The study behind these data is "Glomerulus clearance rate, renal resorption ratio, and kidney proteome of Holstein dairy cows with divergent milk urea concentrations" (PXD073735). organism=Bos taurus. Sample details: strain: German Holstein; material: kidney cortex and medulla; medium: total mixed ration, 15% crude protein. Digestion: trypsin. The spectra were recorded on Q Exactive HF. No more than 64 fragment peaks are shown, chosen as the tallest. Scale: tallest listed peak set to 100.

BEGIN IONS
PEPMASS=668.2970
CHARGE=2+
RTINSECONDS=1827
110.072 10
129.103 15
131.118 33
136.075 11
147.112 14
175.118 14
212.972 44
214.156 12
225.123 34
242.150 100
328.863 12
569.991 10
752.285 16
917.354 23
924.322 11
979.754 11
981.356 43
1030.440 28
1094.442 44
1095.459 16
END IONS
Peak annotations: y1 (175.12) | y6 (752.29) | y8 (924.32) | y9 (981.36) | y10 (1094.44) | b2 (242.15) | y9-64 (917.35) | y10-64 (1030.44) | b2-17 (225.12) | a2 (214.16)
Sequence: LQLGGDADM(ox)EDR
Chance of being right: 90%
Modifications: oxidation on M9 | Error: +1.6 ppm | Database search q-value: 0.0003 | From protein: LanC-like protein 2 (LANCL2, A0AAF6DMH4) | Observed mass: 1334.579 Da